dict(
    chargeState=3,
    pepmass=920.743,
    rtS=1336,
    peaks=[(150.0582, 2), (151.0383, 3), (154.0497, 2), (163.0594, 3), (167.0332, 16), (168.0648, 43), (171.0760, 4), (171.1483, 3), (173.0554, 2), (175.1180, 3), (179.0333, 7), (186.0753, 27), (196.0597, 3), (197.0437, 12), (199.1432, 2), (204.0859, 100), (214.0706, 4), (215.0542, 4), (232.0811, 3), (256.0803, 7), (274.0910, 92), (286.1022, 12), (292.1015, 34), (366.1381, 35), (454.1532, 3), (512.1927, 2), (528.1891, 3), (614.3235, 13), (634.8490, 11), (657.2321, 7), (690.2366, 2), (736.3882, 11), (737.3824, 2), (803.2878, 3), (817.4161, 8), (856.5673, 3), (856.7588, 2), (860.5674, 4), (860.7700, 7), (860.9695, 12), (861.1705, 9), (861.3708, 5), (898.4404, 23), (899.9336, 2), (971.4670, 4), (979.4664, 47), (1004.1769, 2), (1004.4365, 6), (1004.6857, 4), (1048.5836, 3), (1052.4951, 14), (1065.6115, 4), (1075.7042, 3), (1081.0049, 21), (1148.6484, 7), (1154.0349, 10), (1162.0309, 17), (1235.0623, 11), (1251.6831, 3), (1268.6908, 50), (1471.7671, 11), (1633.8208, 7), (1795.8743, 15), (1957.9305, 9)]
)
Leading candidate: VVLGAHN[Glycan:HexNAc3Hex4Fuc1NeuAc1]LSR [0.90]
Formula: C111H186N20O60
Bond coverage: 2 of 9
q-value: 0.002
Residues whose order the peaks leave open: L3-S9
Assignments:
168.0648 HexNAc-2H2O oxonium
171.1483 a2
175.1180 y1
186.0753 HexNAc-H2O oxonium
199.1432 b2
204.0859 HexNAc oxonium
274.0910 NeuAc-H2O oxonium
292.1015 NeuAc oxonium
366.1381 HexHexNAc oxonium
512.1927 HexHexNAcFuc oxonium
528.1891 Hex2HexNAc oxonium
634.8490 Y1^2+
657.2321 HexHexNAcNeuAc oxonium
736.3882 y7-H2O
737.3824 y7-NH3
817.4161 Y3^2+
898.4404 Y4^2+
979.4664 Y5^2+
1065.6115 Y0
1268.6908 Y1
1471.7671 Y2
1633.8208 Y3
1795.8743 Y4
1957.9305 Y5

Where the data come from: Tissue samples come in paired C and N pieces from nine donors (G2–G10), possibly cancer and adjacent normal tissue. Plasma and RB samples were processed in triplicate with additional pretreatment variants (SMSC, RPR). Proteins were proteolysed with trypsin. Precursor fragmentation: HCD.